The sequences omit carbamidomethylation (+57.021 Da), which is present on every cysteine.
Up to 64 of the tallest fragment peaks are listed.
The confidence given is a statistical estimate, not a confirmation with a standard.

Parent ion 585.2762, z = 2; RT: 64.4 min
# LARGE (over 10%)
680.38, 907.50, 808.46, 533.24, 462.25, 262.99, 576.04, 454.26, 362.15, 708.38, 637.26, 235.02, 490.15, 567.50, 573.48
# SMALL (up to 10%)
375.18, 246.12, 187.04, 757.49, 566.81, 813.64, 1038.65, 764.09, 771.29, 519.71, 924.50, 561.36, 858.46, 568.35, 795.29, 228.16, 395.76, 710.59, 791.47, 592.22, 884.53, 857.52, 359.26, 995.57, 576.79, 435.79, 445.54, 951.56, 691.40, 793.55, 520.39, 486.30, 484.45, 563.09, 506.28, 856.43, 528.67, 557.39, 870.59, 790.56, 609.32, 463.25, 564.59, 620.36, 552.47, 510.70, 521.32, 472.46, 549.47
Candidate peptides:
1) MMVQFASEAR 99%
Mods: none
Calculated mass: 1168.5369 Da
Intensity explained: 75%
Backbone bonds with an ion: 8 of 9
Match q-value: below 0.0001
From protein: N5-carboxyaminoimidazole ribonucleotide mutase (purE, A0A0H3K7Y1)
Interpreted peaks:
228.16 y2-H2O
235.02 a2
246.12 y2
262.99 b2
362.15 b3
375.18 y3
454.26 y8^2
462.25 y4
463.25 y4 iso1
490.15 b4
533.24 y5
576.04 precursor-H2O^2
609.32 a5
620.36 b5-NH3
637.26 b5
680.38 y6
691.40 b6-NH3
708.38 b6
795.29 b7
808.46 y7
907.50 y8
924.50 b8
995.57 b9

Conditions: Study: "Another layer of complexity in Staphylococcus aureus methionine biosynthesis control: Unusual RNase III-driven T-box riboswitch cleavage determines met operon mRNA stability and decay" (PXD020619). Derived from Staphylococcus aureus subsp. aureus str. Newman. Protein digestion was performed with trypsin. The data were collected using CID fragmentation. Low-resolution MS/MS; allow 0.5 m/z on fragment masses.